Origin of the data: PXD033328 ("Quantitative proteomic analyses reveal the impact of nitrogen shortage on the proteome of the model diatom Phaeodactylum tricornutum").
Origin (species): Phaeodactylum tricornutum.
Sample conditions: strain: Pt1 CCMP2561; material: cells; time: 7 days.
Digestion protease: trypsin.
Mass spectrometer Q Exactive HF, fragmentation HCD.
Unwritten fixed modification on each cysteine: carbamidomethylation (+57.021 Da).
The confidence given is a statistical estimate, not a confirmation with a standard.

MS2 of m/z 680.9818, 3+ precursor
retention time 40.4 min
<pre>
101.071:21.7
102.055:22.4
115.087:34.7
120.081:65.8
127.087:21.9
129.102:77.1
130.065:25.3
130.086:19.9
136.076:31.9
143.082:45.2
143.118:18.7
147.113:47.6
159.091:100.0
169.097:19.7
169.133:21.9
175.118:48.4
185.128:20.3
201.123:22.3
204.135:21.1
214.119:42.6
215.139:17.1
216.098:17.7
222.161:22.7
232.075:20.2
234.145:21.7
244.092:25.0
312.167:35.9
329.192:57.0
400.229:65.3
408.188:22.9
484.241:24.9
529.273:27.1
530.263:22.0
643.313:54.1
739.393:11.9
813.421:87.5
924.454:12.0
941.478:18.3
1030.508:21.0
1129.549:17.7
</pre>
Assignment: AAAAENEEQWQGLNEAPGR
Confidence: almost certain
Chemical formula: C85H129N27O32
Explained intensity: 55%
Protein: Gelosin/severin like protein (GEL3, B7FUJ2)
Organism: Phaeodactylum tricornutum
Residues whose order the peaks leave open: A4-W10, G12-L13, P17-G18
What each peak is:
y1+ 175.12
y3+ 329.19
y4+ 400.23
y5+ 529.27
y6+ 643.31
y8+ 813.42
y9+ 941.48
b2+ 143.08
b3+ 214.12
y3-NH3+ 312.17
y9-NH3+ 924.45
a2+ 115.09
int AP 169.10
int EN-CO 216.10
int EN 244.09
imm. Q 101.07
imm. E 102.06
imm. W 159.09